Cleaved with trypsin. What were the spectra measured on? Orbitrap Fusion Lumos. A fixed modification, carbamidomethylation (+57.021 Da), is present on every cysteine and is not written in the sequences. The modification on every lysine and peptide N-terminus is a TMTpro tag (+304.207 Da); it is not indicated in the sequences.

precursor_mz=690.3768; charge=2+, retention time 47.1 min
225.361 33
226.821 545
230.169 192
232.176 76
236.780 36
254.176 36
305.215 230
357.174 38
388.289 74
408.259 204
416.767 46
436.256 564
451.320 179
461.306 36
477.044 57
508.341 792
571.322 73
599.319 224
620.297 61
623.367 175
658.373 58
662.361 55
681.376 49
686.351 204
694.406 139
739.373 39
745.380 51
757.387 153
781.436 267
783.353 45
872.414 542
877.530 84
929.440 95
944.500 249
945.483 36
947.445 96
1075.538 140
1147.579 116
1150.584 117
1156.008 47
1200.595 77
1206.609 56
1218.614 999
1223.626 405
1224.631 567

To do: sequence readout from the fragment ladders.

The uncharged mass of the precursor at m/z 690.3768 (2+) is 1378.739 Da.

Here is the y series, read from the C-terminus and starting from water plus a proton (19.018):
y1 451.320: +432.302 = K(+304.21)
y2 508.341: +57.021 = G
y3 623.367: +115.026 = D
y4 694.406: +71.039 = A
y5 781.436: +87.030 = S
y6 944.500: +163.064 = Y
Step from the final y ion to the whole peptide (MH+): 435.25 = M with the terminal +304.21

b ladder from the N-terminus, baseline proton = 1.007:
b1 436.256: +435.249 = M with the terminal +304.21
b2 599.319: +163.063 = Y
b3 686.351: +87.032 = S
b4 757.387: +71.036 = A
b5 872.414: +115.027 = D
b6 929.440: +57.026 = G
MH+ - H2O - last b ion: 432.30 = K(+304.21)

The peptide comes out as MYSADGK, calculated mass 1378.741 Da.

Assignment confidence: 0.99
Peak labels: 451.320 -> y1+, 508.341 -> y2+, 623.367 -> y3+, 694.406 -> y4+, 781.436 -> y5+, 944.500 -> y6+, 436.256 -> b1+, 599.319 -> b2+, 686.351 -> b3+, 757.387 -> b4+, 872.414 -> b5+, 929.440 -> b6+, 739.373 -> b4-H2O+, 408.259 -> a1+, 571.322 -> a2+, 681.376 -> p-H2O++, 305.215 -> cleaved tag